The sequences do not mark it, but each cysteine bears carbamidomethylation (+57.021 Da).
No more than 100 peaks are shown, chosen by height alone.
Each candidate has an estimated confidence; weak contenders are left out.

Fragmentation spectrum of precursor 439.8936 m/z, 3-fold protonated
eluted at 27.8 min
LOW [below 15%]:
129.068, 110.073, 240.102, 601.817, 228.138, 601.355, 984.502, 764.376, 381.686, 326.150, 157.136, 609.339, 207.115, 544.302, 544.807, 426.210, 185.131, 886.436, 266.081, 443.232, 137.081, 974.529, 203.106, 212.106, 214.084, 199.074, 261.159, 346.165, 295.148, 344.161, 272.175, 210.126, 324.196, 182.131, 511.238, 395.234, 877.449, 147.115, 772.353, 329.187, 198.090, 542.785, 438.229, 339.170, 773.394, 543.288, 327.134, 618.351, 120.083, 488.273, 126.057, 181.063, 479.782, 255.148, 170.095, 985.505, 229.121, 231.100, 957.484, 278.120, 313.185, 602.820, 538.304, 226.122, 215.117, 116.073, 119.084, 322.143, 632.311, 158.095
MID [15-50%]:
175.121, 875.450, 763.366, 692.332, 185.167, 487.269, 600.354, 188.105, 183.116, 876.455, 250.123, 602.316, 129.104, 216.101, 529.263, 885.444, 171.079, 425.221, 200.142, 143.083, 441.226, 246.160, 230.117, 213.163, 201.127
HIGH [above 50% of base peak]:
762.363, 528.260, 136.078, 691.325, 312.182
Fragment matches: 175.121 [y1]; 312.182 [y2]; 528.260 [y4]; 691.325 [y5]; 346.165 [y5^2]; 762.363 [y6]; 381.686 [y6^2]; 875.450 [y7]; 438.229 [y7^2]; 602.316 [y10^2]; 216.101 [b2]; 344.161 [b3]; 443.232 [b4]; 158.095 [y1-NH3]; 511.238 [y4-NH3]; 957.484 [y8-NH3]; 542.785 [y9-H2O^2]; 198.090 [b2-H2O]; 199.074 [b2-NH3]; 326.150 [b3-H2O]; 327.134 [b3-NH3]; 425.221 [b4-H2O]; 538.304 [b5-H2O]; 609.339 [b6-H2O]; 773.394 [b7-NH3]; 188.105 [a2]; 157.136 [internal IA-CO]; 185.131 [internal IA]; 185.167 [internal VI-CO]; 200.142 [internal QV-CO]; 212.106 [internal TQ-H2O]; 213.163 [internal VI]; 228.138 [internal QV]; 230.117 [internal TQ]; 322.143 [internal AYS]; 329.187 [internal TQV]; 110.073 [immonium H]; 136.078 [immonium Y]; 137.081 [immonium Y 13C]; 313.185 [y2 13C]; 529.263 [y4 13C]; 543.288 [y9-H2O^2 13C]; 602.820 [y10^2 13C]; 692.332 [y5 13C]; 763.366 [y6 13C]; 764.376 [y6 13C2]; 876.455 [y7 13C]
Candidate: NTQVIAYSEHR
Match confidence: 0.99
Formula: C56H88N18O19
Calculated monoisotopic mass: 1316.6473 Da
Share of listed intensity explained: 66%
Precursor neutral mass: 1316.659 Da

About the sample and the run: Species sampled: Homo sapiens. Acquired with HCD fragmentation.